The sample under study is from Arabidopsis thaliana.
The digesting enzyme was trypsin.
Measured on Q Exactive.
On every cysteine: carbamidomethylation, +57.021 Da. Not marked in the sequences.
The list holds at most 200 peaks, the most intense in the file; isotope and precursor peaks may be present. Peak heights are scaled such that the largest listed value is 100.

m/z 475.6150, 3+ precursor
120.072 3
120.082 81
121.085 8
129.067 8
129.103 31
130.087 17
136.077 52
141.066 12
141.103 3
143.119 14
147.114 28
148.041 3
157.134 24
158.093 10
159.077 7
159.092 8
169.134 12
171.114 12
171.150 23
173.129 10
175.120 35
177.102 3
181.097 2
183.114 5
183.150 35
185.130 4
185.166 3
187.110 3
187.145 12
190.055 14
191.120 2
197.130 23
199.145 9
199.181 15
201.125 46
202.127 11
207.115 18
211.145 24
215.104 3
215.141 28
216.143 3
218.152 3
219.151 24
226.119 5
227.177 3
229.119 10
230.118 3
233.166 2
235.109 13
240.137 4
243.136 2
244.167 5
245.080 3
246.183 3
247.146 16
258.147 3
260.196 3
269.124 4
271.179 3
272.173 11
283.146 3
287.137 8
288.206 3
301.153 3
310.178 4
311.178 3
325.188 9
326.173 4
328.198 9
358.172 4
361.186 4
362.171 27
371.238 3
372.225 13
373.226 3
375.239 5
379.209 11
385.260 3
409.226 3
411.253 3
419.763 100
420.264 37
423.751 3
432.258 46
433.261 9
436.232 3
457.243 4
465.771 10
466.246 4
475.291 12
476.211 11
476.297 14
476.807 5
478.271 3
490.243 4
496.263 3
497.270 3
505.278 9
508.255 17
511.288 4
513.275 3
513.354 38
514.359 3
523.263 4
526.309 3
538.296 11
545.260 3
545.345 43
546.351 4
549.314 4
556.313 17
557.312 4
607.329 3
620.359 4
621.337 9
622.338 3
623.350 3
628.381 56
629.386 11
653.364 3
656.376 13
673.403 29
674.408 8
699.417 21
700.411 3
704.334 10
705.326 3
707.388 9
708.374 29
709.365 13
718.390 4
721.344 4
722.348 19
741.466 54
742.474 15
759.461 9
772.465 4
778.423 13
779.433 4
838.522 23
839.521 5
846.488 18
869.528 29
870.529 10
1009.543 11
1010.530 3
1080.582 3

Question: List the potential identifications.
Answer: VVGTQAPVQLGSLR - 99%

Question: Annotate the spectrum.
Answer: y1-NH3 at 158.093, a2 at 171.150, y1 at 175.120, b2 at 199.145, y2-NH3 at 271.179, y2 at 288.206, y6-H2O^2 at 328.198, y3 at 375.239, y4 at 432.258, y4+i at 433.261, y10-NH3^2 at 526.309, b6-H2O at 538.296, y5 at 545.345, y5+i at 546.351, b6 at 556.313, b6+i at 557.312, b7 at 653.364, y6-NH3 at 656.376, y6 at 673.403, y6+i at 674.408, y7 at 772.465, y8 at 869.528, y8+i at 870.529

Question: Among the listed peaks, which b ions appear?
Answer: b2, b6 and b7.

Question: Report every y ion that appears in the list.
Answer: y1, y2, y3, y4, y5, y6, y7 and y8.